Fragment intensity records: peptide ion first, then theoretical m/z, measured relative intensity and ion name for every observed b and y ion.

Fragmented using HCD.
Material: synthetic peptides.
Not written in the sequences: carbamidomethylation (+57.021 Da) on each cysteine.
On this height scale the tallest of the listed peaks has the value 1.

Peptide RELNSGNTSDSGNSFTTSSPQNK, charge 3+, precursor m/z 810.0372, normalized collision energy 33
147.113, int 0.043 = y1+
261.156, int 0.211 = y2+
480.231, int 0.071 = b9++
486.267, int 1.000 = y4+
573.299, int 0.309 = y5+
581.260, int 0.057 = b11++
600.310, int 0.254 = b5+
660.331, int 0.312 = y6+
710.308, int 0.104 = b14++
761.379, int 0.521 = y7+
862.427, int 0.669 = y8+
959.454, int 0.106 = b9+
1009.495, int 0.297 = y9+
1074.481, int 0.277 = b10+
1096.527, int 0.192 = y10+
1161.513, int 0.114 = b11+
1210.570, int 0.040 = y11+
1218.535, int 0.133 = b12+
1267.591, int 0.048 = y12+
1332.578, int 0.093 = b13+
1354.623, int 0.043 = y13+
1419.609, int 0.076 = b14+
1566.678, int 0.044 = b15+

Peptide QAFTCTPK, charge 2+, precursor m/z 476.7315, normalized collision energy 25
147.113, int 0.076 = y1+
200.103, int 0.192 = b2+
244.166, int 0.393 = y2+
303.649, int 0.143 = y5++
345.213, int 0.238 = y3+
347.171, int 0.080 = b3+
377.184, int 0.538 = y6++
448.219, int 0.026 = b4+
505.244, int 0.611 = y4+
606.292, int 1.000 = y5+
753.360, int 0.885 = y6+
806.350, int 0.009 = b7+
824.397, int 0.152 = y7+

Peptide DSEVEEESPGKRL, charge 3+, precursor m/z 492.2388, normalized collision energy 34
132.102, int 0.054 = y1+
203.066, int 0.362 = b2+
285.690, int 0.369 = y5++
288.203, int 0.090 = y2+
329.206, int 0.250 = y6++
332.109, int 0.219 = b3+
393.727, int 0.119 = y7++
416.298, int 0.035 = y3+
431.177, int 0.021 = b4+
458.248, int 0.323 = y8++
473.319, int 0.179 = y4+
522.770, int 0.809 = y9++
570.372, int 1.000 = y5+
572.304, int 0.613 = y10++
636.825, int 0.155 = y11++
657.404, int 0.612 = y6+
680.341, int 0.045 = y12++
786.447, int 0.375 = y7+
915.489, int 0.341 = y8+
1044.532, int 0.194 = y9+

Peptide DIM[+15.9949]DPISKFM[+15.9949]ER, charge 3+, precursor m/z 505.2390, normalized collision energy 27
175.119, int 0.031 = y1+
229.118, int 0.143 = b2+
299.636, int 0.008 = y4++
304.162, int 0.012 = y2+
363.684, int 0.015 = y5++
376.154, int 0.057 = b3+
407.200, int 0.046 = y6++
451.197, int 0.027 = y3+
463.742, int 0.032 = y7++
491.181, int 0.025 = b4+
512.268, int 0.746 = y8++
569.782, int 0.300 = y9++
588.233, int 0.007 = b5+
598.265, int 0.100 = y4+
643.299, int 1.000 = y10++
699.841, int 0.009 = y11++
726.360, int 0.032 = y5+
788.349, int 0.003 = b7+
813.392, int 0.115 = y6+
926.476, int 0.018 = y7+
1023.529, int 0.035 = y8+
1138.556, int 0.005 = y9+

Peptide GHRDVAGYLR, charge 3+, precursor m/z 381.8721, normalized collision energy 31
175.119, int 0.330 = y1+
176.098, int 0.118 = b3++
195.088, int 0.100 = b2+
226.137, int 0.031 = y3++
233.611, int 0.855 = b4++
283.146, int 0.225 = b5++
288.203, int 0.232 = y2+
318.664, int 0.094 = b6++
347.175, int 0.027 = b7++
351.189, int 0.045 = b3+
451.266, int 0.182 = y3+
466.216, int 0.513 = b4+
475.264, int 0.221 = y8++
508.288, int 1.000 = y4+
543.794, int 0.047 = y9++
565.284, int 0.153 = b5+
579.325, int 0.552 = y5+
636.321, int 0.053 = b6+
678.393, int 0.079 = y6+
693.343, int 0.075 = b7+
793.420, int 0.029 = y7+

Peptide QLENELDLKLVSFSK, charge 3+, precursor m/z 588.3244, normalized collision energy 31
147.113, int 0.278 = y1+
234.145, int 0.399 = y2+
381.213, int 0.132 = y3+
404.750, int 0.194 = y7++
461.292, int 0.790 = y8++
468.245, int 0.578 = y4+
518.805, int 0.347 = y9++
567.314, int 0.462 = y5+
575.348, int 0.564 = y10++
639.869, int 0.478 = y11++
680.398, int 1.000 = y6+
696.890, int 0.976 = y12++
761.412, int 0.798 = y13++
808.493, int 0.344 = y7+
817.954, int 0.238 = y14++
1036.604, int 0.174 = y9+

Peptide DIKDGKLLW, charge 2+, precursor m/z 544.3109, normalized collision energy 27
205.097, int 0.623 = y1+
229.118, int 0.150 = b2+
318.181, int 0.238 = y2+
357.213, int 0.031 = b3+
385.724, int 0.083 = b7++
430.255, int 1.000 = y7++
431.265, int 0.018 = y3+
442.266, int 0.244 = b8++
472.240, int 0.079 = b4+
486.797, int 0.655 = y8++
529.262, int 0.017 = b5+
559.360, int 0.012 = y4+
616.382, int 0.075 = y5+
657.357, int 0.073 = b6+
731.409, int 0.279 = y6+
770.441, int 0.129 = b7+
859.504, int 0.258 = y7+
883.525, int 0.215 = b8+

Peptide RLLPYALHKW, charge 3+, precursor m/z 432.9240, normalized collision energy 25
192.142, int 0.010 = b3++
205.097, int 0.052 = y1+
235.629, int 0.062 = y3++
240.668, int 0.144 = b4++
270.192, int 0.075 = b2+
292.171, int 0.118 = y4++
327.690, int 0.107 = y5++
333.192, int 0.134 = y2+
357.719, int 0.046 = b6++
383.277, int 1.000 = b3+
409.221, int 0.017 = y6++
457.748, int 0.110 = y7++
470.251, int 0.277 = y3+
480.329, int 0.034 = b4+
482.790, int 0.028 = b8++
514.290, int 0.008 = y8++
546.837, int 0.127 = b9++
583.335, int 0.214 = y4+
643.393, int 0.353 = b5+
654.372, int 0.363 = y5+
714.430, int 0.260 = b6+
817.436, int 0.112 = y6+
827.514, int 0.071 = b7+
914.488, int 0.028 = y7+
964.573, int 0.009 = b8+

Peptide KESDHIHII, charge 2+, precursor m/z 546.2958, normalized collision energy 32
132.102, int 0.204 = y1+
245.186, int 0.185 = y2+
382.245, int 0.252 = y3+
424.206, int 1.000 = b7++
480.749, int 0.368 = b8++
597.263, int 0.178 = b5+
710.347, int 0.417 = b6+
834.447, int 0.171 = y7+
847.406, int 0.430 = b7+
963.489, int 0.331 = y8+

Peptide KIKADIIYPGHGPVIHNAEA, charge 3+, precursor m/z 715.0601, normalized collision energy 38
219.098, int 0.099 = y2+
242.186, int 0.740 = b2+
335.218, int 0.128 = b6++
370.281, int 0.285 = b3+
404.178, int 0.103 = y4+
441.318, int 0.181 = b4+
522.765, int 0.193 = y10++
541.237, int 1.000 = y5+
556.345, int 0.416 = b5+
599.802, int 0.184 = y12++
647.369, int 0.155 = b12++
654.321, int 0.257 = y6+
669.429, int 0.883 = b6+
745.430, int 0.570 = b14++
782.513, int 0.798 = b7+
801.972, int 0.504 = b15++
850.442, int 0.306 = y8+
907.463, int 0.529 = y9+
945.577, int 0.538 = b8+
1044.522, int 0.269 = y10+
1099.651, int 0.245 = b10+
1101.544, int 0.255 = y11+
1198.596, int 0.608 = y12+

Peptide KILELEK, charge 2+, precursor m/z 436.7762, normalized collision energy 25
147.113, int 0.217 = y1+
242.186, int 0.070 = b2+
276.155, int 0.079 = y2+
355.270, int 0.024 = b3+
372.729, int 0.007 = y6++
389.239, int 0.144 = y3+
484.313, int 0.044 = b4+
518.282, int 0.122 = y4+
597.397, int 0.057 = b5+
631.366, int 1.000 = y5+
726.440, int 0.117 = b6+
744.450, int 0.803 = y6+

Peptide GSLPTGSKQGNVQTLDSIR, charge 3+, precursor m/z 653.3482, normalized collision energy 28
145.061, int 0.020 = b2+
175.119, int 0.061 = y1+
258.145, int 0.042 = b3+
288.203, int 0.014 = y2+
302.177, int 0.008 = y5++
352.701, int 0.013 = y6++
355.198, int 0.016 = b4+
375.235, int 0.138 = y3+
416.730, int 0.035 = y7++
456.245, int 0.014 = b5+
466.264, int 0.016 = y8++
490.262, int 0.181 = y4+
513.267, int 0.005 = b6+
514.262, int 0.017 = b11++
563.796, int 0.022 = b12++
603.346, int 0.167 = y5+
615.826, int 0.006 = y11++
627.826, int 0.009 = b13++
678.349, int 0.006 = b14++
679.873, int 0.038 = y12++
704.394, int 0.352 = y6+
723.389, int 0.040 = y13++
751.900, int 0.219 = y14++
802.424, int 0.241 = y15++
832.452, int 0.218 = y7+
850.950, int 1.000 = y16++
856.452, int 0.010 = b9+
907.492, int 0.009 = y17++
913.474, int 0.006 = b10+
931.521, int 0.033 = y8+
1027.517, int 0.024 = b11+
1045.564, int 0.007 = y9+
1102.585, int 0.036 = y10+
1126.585, int 0.015 = b12+
1230.644, int 0.030 = y11+